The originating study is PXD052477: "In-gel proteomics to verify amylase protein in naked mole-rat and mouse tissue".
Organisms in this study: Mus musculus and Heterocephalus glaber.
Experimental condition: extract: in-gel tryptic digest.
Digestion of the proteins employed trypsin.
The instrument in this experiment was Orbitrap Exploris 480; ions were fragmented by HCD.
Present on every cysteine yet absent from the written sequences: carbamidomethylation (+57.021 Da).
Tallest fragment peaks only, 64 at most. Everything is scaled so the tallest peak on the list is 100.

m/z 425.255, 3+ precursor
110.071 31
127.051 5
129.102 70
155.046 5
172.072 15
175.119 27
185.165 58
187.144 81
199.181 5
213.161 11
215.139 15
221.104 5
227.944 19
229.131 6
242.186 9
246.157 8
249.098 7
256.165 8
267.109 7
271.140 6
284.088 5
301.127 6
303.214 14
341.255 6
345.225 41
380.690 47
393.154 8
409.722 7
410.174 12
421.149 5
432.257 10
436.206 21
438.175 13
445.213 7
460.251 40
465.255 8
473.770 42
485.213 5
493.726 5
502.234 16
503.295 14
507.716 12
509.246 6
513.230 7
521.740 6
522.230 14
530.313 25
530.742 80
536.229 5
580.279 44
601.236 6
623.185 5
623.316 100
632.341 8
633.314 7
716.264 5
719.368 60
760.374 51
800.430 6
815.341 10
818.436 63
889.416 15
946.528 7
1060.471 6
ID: TLIKVSEAEKR (confidence 50%); alternatively TLLKVSEAEKR (confidence 50%)
Mass alone cannot separate the I and L versions.
Peak labels (best match): 175.119 (y1) | 187.144 (a2) | 215.139 (b2) | 303.214 (y2) | 341.255 (int IKV) | 409.722 (y7++) | 432.257 (y3) | 465.255 (y8-NH3++) | 473.770 (y8++) | 503.295 (y4) | 530.313 (y9++) | 632.341 (y5) | 719.368 (y6) | 800.430 (y7-H2O) | 818.436 (y7) | 946.528 (y8)